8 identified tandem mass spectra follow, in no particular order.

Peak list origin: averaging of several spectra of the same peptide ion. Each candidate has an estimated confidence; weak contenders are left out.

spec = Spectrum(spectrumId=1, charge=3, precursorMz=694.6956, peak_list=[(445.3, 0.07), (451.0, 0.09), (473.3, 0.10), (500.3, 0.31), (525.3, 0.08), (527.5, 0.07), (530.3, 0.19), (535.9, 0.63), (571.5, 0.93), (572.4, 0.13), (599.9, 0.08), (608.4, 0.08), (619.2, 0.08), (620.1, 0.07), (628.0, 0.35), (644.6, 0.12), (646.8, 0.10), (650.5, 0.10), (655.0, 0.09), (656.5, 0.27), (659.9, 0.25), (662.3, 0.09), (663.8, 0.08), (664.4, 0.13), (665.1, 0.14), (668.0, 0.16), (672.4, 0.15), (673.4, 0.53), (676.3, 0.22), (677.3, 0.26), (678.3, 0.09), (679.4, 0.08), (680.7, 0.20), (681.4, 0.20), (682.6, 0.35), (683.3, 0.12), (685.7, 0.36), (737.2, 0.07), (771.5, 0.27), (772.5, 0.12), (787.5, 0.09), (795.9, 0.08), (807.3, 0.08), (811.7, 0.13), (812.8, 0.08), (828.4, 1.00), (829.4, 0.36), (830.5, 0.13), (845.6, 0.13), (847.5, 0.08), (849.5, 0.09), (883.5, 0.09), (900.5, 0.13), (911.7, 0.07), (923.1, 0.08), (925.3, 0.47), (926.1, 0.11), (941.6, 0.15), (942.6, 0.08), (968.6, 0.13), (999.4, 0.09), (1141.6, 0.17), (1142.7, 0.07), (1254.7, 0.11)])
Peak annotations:
m/z 500.3: b9²⁺
m/z 525.3: y4
m/z 535.9: b10²⁺
m/z 571.5: b11²⁺
m/z 628.0: b12²⁺
m/z 656.5: b13²⁺ or b6-NH3
m/z 672.4: y5
m/z 673.4: b6
m/z 771.5: y6
m/z 772.5: y6 isotope
m/z 787.5: b7
m/z 811.7: y15²⁺
m/z 828.4: y7
m/z 829.4: y7 isotope
m/z 883.5: b8-NH3
m/z 900.5: b8
m/z 925.3: b17²⁺
m/z 941.6: y8
m/z 942.6: y8 isotope
m/z 999.4: b9
m/z 1141.6: b11
m/z 1142.7: b11 isotope
m/z 1254.7: b12
Candidates, best first: {"M[Oxidation]NAQVLNLVAALGVM[Oxidation]QYSK": "99%"}

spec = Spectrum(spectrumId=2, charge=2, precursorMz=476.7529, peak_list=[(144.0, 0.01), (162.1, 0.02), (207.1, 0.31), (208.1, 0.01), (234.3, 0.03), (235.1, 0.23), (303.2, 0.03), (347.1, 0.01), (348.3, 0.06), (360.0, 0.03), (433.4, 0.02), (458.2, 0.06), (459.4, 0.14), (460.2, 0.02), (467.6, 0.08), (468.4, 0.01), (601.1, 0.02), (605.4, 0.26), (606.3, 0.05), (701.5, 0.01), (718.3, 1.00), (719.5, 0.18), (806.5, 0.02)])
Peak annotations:
m/z 207.1: a2
m/z 234.3: y2
m/z 235.1: b2
m/z 303.2: y5²⁺
m/z 348.3: b3
m/z 360.0: y6²⁺
m/z 458.2: y4-H2O
m/z 459.4: b4-H2O or y4-NH3
m/z 467.6: precursor-H2O²⁺
m/z 605.4: y5
m/z 718.3: y6
m/z 806.5: b7
Candidates, best first: {"SFLEELSK": "99%"}

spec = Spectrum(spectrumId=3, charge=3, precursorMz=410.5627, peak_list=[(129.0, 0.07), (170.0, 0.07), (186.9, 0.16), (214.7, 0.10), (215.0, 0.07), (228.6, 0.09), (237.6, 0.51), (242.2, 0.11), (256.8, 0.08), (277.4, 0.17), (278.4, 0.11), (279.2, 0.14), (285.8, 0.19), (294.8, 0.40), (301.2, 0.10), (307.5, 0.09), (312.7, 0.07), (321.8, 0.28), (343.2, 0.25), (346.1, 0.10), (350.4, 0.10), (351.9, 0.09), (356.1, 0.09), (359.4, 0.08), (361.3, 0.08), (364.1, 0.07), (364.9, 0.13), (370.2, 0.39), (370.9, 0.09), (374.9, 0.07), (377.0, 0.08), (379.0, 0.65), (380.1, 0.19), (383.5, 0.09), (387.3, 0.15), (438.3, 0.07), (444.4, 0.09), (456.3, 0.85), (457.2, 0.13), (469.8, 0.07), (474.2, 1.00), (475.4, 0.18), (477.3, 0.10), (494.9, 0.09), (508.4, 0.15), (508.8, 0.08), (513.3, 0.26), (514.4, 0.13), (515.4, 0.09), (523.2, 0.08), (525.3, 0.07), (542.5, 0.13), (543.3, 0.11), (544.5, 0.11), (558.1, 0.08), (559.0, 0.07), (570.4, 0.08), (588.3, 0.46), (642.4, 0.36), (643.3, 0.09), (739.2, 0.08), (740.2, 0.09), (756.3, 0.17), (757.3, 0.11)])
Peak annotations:
m/z 129.0: y1-H2O
m/z 237.6: y4²⁺
m/z 242.2: b2
m/z 294.8: y5²⁺
m/z 312.7: b6-H2O²⁺
m/z 321.8: b6²⁺
m/z 343.2: b3
m/z 359.4: y6²⁺
m/z 370.2: b7-H2O²⁺ or b7-NH3²⁺
m/z 379.0: b7²⁺
m/z 438.3: b4-H2O
m/z 444.4: y8²⁺
m/z 456.3: b4
m/z 474.2: y4
m/z 475.4: y4 isotope
m/z 494.9: y9²⁺
m/z 513.3: b5
m/z 542.5: b10²⁺ or y10-H2O²⁺
m/z 588.3: y5
m/z 642.4: b6
m/z 643.3: b6 isotope
m/z 756.3: b7 or y7-H2O
Candidates, best first: {"KITIGENPTEK": "99%"}

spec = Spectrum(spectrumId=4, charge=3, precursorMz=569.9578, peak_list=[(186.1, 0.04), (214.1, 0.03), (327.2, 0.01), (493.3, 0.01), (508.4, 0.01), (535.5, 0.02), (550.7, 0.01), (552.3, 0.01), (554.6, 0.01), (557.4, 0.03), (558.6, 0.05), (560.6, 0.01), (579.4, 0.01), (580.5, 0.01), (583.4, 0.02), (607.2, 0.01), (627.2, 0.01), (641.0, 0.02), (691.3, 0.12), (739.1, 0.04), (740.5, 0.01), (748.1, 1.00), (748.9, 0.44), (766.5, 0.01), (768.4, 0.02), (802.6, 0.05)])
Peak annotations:
m/z 186.1: a2
m/z 214.1: b2
m/z 641.0: y10²⁺
m/z 691.3: y11²⁺
m/z 739.1: y12-H2O²⁺
m/z 748.1: y12²⁺
Candidates, best first: {"NVLTDVETYHEFLK": "90%"}

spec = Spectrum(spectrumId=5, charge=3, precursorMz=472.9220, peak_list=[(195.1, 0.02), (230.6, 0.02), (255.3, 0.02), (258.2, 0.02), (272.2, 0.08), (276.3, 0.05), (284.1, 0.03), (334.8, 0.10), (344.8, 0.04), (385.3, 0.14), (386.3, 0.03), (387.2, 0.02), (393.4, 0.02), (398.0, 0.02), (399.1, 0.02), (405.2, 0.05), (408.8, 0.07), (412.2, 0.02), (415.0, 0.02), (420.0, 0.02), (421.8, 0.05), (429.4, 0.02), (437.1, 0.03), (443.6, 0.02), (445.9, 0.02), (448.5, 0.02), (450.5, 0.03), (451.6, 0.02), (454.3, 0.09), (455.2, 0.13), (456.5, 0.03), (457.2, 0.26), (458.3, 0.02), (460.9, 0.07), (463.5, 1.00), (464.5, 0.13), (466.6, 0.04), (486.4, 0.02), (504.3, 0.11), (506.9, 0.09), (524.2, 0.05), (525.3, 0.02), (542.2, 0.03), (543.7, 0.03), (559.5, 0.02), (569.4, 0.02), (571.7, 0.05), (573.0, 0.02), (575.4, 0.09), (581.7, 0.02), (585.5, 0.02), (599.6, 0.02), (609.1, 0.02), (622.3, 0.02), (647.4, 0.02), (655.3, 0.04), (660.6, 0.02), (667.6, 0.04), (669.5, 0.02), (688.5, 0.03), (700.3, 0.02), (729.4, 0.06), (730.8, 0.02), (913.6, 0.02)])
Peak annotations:
m/z 276.3: y2
m/z 385.3: y7-H2O²⁺
m/z 405.2: y3
m/z 421.8: b9²⁺
m/z 454.3: b5-H2O
m/z 455.2: b5-NH3
m/z 457.2: b10²⁺
m/z 504.3: y4
m/z 506.9: b11²⁺
m/z 575.4: y5
m/z 688.5: y6
m/z 729.4: b8
m/z 913.6: b10
Candidates, best first: {"M[Oxidation]GGIPTGVIAVETR": "90%"}

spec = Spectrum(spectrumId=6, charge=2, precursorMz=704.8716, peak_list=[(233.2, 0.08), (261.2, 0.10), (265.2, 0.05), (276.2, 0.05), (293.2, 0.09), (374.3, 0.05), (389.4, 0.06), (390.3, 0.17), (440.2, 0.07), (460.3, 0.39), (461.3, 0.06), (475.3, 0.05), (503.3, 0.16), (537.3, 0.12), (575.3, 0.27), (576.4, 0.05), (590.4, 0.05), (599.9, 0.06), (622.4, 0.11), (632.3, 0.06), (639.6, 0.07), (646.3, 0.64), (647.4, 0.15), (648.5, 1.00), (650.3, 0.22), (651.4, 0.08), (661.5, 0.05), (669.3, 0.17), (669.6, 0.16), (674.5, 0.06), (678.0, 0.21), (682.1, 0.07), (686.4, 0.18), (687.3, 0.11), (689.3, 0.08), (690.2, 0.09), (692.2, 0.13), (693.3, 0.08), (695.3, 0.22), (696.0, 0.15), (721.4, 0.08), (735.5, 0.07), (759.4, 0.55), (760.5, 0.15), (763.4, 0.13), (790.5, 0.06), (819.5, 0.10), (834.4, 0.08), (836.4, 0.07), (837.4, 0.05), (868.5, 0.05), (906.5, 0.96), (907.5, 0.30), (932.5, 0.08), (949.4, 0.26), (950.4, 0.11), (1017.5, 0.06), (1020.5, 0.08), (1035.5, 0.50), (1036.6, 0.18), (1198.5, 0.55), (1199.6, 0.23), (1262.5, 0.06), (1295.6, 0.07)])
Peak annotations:
m/z 276.2: y2
m/z 374.3: b3
m/z 389.4: y3
m/z 460.3: y4
m/z 461.3: y4 isotope
m/z 475.3: a4
m/z 503.3: b4
m/z 575.3: y5
m/z 576.4: y5 isotope
m/z 599.9: y10²⁺
m/z 622.4: a5
m/z 632.3: b5-H2O
m/z 646.3: y6
m/z 647.4: y6 isotope
m/z 648.5: y11²⁺
m/z 650.3: b5
m/z 651.4: b5 isotope
m/z 696.0: precursor-H2O²⁺
m/z 759.4: y7
m/z 760.5: y7 isotope
m/z 763.4: b6
m/z 834.4: b7
m/z 906.5: y8
m/z 907.5: y8 isotope
m/z 949.4: b8
m/z 950.4: b8 isotope
m/z 1017.5: y9-H2O
m/z 1020.5: b9
m/z 1035.5: y9
m/z 1036.6: y9 isotope
m/z 1198.5: y10
m/z 1199.6: y10 isotope
m/z 1262.5: b11
m/z 1295.6: y11
Candidates, best first: {"LPYEFIADALEK": "99%"}

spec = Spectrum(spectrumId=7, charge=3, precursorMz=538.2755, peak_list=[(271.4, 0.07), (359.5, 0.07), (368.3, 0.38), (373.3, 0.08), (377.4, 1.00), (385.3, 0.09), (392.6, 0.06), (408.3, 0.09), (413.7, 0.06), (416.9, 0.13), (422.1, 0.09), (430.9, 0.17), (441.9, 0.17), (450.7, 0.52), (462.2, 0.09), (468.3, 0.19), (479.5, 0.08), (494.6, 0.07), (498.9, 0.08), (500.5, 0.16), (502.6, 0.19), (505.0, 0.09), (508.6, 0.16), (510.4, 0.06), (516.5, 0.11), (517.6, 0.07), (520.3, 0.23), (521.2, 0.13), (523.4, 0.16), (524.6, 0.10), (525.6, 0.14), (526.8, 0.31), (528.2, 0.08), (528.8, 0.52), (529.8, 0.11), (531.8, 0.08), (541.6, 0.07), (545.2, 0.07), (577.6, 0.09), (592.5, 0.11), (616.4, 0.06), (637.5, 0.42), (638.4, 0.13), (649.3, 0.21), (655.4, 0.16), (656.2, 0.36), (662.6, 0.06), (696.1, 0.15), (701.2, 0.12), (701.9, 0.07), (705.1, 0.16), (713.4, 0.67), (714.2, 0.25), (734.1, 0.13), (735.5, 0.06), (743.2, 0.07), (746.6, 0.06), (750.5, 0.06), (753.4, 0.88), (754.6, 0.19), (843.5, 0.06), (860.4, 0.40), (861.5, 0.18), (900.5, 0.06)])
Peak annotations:
m/z 271.4: y5²⁺
m/z 377.4: y7²⁺
m/z 385.3: y3
m/z 430.9: b7²⁺
m/z 450.7: y8²⁺
m/z 479.5: b8²⁺
m/z 500.5: y13³⁺
m/z 637.5: y11²⁺
m/z 656.2: y6
m/z 713.4: b6
m/z 734.1: b13²⁺
m/z 753.4: y7
m/z 754.6: y7 isotope
m/z 860.4: b7
m/z 861.5: b7 isotope
m/z 900.5: y8
Candidates, best first: {"NPKPFEFPDGVTHK": "99%"}

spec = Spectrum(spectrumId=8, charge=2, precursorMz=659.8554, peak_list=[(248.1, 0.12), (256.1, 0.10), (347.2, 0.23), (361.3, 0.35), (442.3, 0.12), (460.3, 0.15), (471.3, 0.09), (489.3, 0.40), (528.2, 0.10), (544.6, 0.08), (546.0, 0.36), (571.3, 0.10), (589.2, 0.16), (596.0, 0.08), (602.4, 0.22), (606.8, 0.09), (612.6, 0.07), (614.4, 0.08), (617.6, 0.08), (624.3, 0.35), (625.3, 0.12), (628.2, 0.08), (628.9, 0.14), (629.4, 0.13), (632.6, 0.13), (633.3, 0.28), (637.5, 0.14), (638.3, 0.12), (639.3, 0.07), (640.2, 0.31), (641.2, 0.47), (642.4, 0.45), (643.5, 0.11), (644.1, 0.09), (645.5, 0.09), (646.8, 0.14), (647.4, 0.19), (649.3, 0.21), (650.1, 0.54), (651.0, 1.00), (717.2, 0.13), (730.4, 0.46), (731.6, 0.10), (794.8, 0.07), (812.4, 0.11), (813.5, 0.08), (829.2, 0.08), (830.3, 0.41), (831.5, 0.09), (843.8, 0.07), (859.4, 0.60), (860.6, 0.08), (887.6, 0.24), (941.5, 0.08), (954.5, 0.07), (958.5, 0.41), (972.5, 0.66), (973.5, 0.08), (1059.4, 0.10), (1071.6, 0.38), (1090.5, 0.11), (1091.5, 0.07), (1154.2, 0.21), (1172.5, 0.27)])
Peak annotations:
m/z 248.1: b2
m/z 347.2: b3
m/z 361.3: y3
m/z 442.3: b4-H2O
m/z 460.3: b4
m/z 471.3: y4-H2O
m/z 489.3: y4
m/z 571.3: b5-H2O
m/z 589.2: b5
m/z 602.4: y5
m/z 651.0: precursor-H2O²⁺
m/z 717.2: b6
m/z 730.4: y6
m/z 731.6: y6 isotope
m/z 812.4: b7-H2O
m/z 830.3: b7
m/z 859.4: y7
m/z 860.6: y7 isotope
m/z 941.5: b8-NH3
m/z 954.5: y8-H2O
m/z 958.5: b8
m/z 972.5: y8
m/z 973.5: y8 isotope
m/z 1059.4: b9
m/z 1071.6: y9
m/z 1172.5: b10
Candidates, best first: {"SC[Carbamidomethyl]VLEQIQTIK": "99%"}

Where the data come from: The sample derives from Schizosaccharomyces pombe. Fragmentation mode: CID. Fragment tolerance: 0.5 m/z.